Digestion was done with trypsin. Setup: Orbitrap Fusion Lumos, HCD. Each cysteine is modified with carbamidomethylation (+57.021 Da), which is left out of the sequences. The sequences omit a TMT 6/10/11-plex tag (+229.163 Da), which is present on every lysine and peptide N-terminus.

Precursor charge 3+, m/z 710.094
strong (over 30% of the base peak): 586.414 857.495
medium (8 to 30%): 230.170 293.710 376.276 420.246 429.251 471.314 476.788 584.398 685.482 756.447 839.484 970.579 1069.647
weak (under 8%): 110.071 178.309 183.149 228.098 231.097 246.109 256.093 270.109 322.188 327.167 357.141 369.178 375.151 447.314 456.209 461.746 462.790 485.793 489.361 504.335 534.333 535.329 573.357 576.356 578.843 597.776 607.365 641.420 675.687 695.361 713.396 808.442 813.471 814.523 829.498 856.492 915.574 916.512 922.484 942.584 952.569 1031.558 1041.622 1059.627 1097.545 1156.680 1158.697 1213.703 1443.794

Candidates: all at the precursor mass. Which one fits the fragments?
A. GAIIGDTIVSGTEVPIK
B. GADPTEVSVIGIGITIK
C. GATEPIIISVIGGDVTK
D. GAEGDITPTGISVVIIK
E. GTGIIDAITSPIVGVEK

Answer: A

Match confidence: 99%
Assigned peaks: y1 376.28 | y2 489.36 | y3 586.41 | y3++ 293.71 | y4 685.48 | y5 814.52 | y6 915.57 | y8 1059.63 | y9 1158.70 | b3 471.31 | b4 584.40 | b5 641.42 | b6 756.45 | b7 857.50 | b8 970.58 | b9 1069.65 | b10 1156.68 | b11 1213.70 | b13 1443.79 | y8-H2O 1041.62 | b7-H2O 839.48 | b8-H2O 952.57 | a7 829.50 | a8 942.58 | int SGT-H2O 228.10 | int TE 231.10 | int SGT 246.11 | int SGTE 375.15 | tag ion 230.17